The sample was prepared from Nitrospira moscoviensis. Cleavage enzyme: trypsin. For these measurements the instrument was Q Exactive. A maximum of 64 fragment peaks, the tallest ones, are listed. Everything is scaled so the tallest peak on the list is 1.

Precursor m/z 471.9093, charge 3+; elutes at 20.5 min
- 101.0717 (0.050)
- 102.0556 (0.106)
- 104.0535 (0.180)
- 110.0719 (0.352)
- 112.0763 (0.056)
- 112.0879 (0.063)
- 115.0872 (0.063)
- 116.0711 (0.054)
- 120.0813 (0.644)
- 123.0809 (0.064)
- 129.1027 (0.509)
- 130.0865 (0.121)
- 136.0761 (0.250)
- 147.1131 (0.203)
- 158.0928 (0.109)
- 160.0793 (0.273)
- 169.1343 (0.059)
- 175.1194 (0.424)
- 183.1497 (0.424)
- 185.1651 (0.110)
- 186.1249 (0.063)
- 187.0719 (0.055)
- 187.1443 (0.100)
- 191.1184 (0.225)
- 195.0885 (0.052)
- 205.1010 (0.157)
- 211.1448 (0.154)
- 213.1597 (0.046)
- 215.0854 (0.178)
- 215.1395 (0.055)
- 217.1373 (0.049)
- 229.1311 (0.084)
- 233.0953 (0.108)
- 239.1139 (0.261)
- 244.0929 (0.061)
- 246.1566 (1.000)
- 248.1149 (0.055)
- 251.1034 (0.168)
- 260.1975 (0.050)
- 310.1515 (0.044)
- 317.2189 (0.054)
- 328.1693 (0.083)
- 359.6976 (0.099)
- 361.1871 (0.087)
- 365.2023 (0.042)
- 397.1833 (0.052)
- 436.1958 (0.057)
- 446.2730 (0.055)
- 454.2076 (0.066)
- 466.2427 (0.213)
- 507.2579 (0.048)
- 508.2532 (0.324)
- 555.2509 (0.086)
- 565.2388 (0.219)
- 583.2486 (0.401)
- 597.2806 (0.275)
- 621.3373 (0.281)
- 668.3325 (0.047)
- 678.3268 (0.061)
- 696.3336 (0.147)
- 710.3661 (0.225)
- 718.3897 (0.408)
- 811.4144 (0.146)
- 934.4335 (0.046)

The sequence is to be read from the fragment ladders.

Given a precursor m/z of 471.9093 and a charge of 3+, the neutral mass equals 1412.706 Da.

y series, read from the C-terminus, beginning at water plus a proton (19.018):
y1 175.1194: +156.1016 = R
y2 246.1566: +71.0372 = A
y3 361.1871: +115.0305 = D
y4 508.2532: +147.0661 = F
y5 621.3373: +113.0841 = L/I
y6 718.3897: +97.0524 = P
Going from the last y ion to the whole peptide (MH+): 695.32 = an unassigned stretch

Stepping through the b ions from the N-terminus, beginning from a proton (1.007):
b2 239.1139: +238.1066 = a gap that fits H + T (order open)
b3 310.1515: +71.0376 = A
b4 397.1833: +87.0318 = S
b5 454.2076: +57.0243 = G
b6 583.2486: +129.0410 = E
b7 696.3336: +113.0850 = L/I

Partial sequence: (238.1066 Da)ASGELPLFDAR. Leu and Ile weigh the same, so both are written L.

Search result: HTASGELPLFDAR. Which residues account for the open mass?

Gap 238.1066 -> HT (238.107)
The peptide's calculated mass is 1412.705 Da.

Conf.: 99%
Labelled peaks:
ion	m/z
imm E	102.0556
imm H	110.0719
imm R-NH3	112.0879
imm F	120.0813
y1-NH3	158.0928
y1	175.1194
int LP-CO	183.1497
int GE	187.0719
int LP	211.1448
y2-NH3	229.1311
b2	239.1139
y2	246.1566
b3	310.1515
y6++	359.6976
y3	361.1871
b4	397.1833
b5-H2O	436.1958
b5	454.2076
y4	508.2532
a6	555.2509
b6-H2O	565.2388
b6	583.2486
y5	621.3373
b7-H2O	678.3268
b7	696.3336
y6	718.3897